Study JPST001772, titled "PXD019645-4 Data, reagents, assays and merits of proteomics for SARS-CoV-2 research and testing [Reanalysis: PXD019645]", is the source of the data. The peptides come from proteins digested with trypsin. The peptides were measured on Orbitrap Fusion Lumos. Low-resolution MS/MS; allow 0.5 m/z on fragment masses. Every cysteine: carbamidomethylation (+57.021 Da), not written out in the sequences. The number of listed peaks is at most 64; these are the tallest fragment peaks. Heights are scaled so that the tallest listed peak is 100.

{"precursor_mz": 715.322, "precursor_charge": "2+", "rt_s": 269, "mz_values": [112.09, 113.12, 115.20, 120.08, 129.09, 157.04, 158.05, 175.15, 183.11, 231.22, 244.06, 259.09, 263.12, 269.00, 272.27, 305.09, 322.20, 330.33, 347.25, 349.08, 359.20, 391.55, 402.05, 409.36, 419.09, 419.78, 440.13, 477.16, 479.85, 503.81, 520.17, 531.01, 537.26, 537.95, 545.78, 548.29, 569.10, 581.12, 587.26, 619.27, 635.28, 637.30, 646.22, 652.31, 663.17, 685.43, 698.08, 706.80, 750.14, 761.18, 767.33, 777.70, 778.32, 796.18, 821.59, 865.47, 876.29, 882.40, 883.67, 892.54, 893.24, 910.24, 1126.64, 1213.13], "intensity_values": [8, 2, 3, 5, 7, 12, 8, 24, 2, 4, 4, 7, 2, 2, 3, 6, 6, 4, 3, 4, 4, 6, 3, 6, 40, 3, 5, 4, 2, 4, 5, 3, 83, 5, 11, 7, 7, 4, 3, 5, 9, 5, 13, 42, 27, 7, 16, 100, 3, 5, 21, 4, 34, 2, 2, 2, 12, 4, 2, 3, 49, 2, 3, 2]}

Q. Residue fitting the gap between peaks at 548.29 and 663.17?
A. The match is aspartate (D): gap 114.88, residue mass 115.03.

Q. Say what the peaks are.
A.
mz,ion
175.15,y1 +R
322.20,y2 +F
409.36,y3 +S
537.26,y4 +K
652.31,y5 +D
767.33,y6 +D
882.40,y7 +D
637.30,y10++ +FDE
419.09,b3 +RFD
548.29,b4 +E
663.17,b5 +D
778.32,b6 +D
893.24,b7 +D
157.04,y1-H2O
305.09,y2-NH3
402.05,b3-NH3
646.22,b5-NH3
761.18,b6-NH3
876.29,b7-NH3
545.78,b9-H2O++
129.09,a1
635.28,y5-NH3 or a5
120.08,F immonium

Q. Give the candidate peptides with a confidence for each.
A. RFDEDDDKSFR
Confidence: near certain, 99%
Runners-up: none

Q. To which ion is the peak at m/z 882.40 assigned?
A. The ion observed at m/z 882.40 is y7. It represents the last 7 residues (DDDKSFR), charge 1+.

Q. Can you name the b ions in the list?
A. b3, b4, b5, b6 and b7.

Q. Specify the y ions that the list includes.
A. y1, y2, y3, y4, y5, y6, y7 and y10.

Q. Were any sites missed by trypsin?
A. Missed after R1 and K8; count 2.